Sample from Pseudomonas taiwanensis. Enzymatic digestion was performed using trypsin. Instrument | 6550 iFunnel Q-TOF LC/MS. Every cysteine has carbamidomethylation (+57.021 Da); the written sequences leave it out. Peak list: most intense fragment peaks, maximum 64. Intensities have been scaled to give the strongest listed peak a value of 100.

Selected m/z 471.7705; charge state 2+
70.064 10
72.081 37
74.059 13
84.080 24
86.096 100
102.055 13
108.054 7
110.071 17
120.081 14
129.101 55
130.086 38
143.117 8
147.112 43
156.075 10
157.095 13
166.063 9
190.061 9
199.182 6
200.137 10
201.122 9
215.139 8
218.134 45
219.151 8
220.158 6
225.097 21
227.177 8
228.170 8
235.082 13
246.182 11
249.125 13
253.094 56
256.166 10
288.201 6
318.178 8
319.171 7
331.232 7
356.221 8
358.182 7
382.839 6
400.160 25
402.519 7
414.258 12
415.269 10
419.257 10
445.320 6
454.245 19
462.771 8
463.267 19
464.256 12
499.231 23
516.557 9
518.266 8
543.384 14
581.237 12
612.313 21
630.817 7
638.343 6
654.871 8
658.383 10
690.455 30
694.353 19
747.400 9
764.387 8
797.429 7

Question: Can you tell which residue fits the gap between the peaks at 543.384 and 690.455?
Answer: Observed difference: 147.071. Matching residue: phenylalanine (F). Residue mass: 147.068.

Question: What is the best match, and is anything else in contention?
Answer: DHFVLLAK (prob. 0.99)

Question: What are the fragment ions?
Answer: imm. V = 72.081; imm. K-NH3 = 84.080; imm. L/I = 86.096; imm. H = 110.071; imm. F = 120.081; y1-H2O = 129.101; y1-NH3 = 130.086; y1 = 147.112; y2-H2O = 200.137; y2-NH3 = 201.122; a2 = 225.097; int. LL = 227.177; b2-H2O = 235.082; b2 = 253.094; y3 = 331.232; b3 = 400.160; y7++ = 414.258; precursor-H2O++ = 462.771; b4 = 499.231; y5 = 543.384; b5 = 612.313; y6 = 690.455